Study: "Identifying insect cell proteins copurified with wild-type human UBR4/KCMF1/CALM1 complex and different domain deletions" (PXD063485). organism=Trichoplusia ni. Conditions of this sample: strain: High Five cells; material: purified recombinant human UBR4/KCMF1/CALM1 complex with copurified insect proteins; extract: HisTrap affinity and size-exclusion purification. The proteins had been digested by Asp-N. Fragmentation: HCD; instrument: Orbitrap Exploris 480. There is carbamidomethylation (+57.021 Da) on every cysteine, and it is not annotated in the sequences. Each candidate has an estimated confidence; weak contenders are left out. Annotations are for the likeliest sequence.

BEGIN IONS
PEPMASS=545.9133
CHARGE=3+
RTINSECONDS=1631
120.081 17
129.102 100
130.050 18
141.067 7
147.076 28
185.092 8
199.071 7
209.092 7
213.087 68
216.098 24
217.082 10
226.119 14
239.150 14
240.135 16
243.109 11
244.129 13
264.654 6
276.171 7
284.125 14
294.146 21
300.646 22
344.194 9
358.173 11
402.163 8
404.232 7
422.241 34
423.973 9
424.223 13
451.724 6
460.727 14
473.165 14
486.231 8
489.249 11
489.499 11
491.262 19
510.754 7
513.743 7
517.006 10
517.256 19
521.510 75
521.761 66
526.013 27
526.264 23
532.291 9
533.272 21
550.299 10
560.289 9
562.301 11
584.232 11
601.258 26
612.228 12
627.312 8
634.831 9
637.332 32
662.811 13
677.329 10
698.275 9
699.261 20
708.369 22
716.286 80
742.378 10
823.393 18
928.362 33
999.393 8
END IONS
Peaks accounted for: 120.081 is imm F, 130.050 is y1-NH3, 147.076 is y1, 226.119 is b2-H2O, 244.129 is b2, 284.125 is int PDA, 294.146 is y2, 344.194 is int SQK, 358.173 is b3, 402.163 is int DASQ, 404.232 is y3-H2O, 422.241 is y3, 451.724 is y8-H2O++, 460.727 is y8++, 473.165 is int NQDD, 486.231 is b4, 491.262 is int SQKF, 532.291 is y4-H2O, 533.272 is y4-NH3, 550.299 is y4, 584.232 is b5-NH3, 601.258 is b5, 627.312 is int PDASQK, 637.332 is y5, 698.275 is b6-H2O, 699.261 is b6-NH3, 708.369 is y6, 716.286 is b6, 823.393 is y7, 928.362 is b8, 999.393 is b9
Candidates:
  DKNQDDPDASQKFQ	0.98
Elemental formula: C67H102N20O28
Theoretical neutral mass: 1634.7172 Da
Share of listed intensity explained: 46%
Cleavages seen: 12 of 13
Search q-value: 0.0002
From protein: DnaJ homolog shv (LOC113493285, A0A7E5VFE9)
Residues whose order the peaks leave open: D1-K2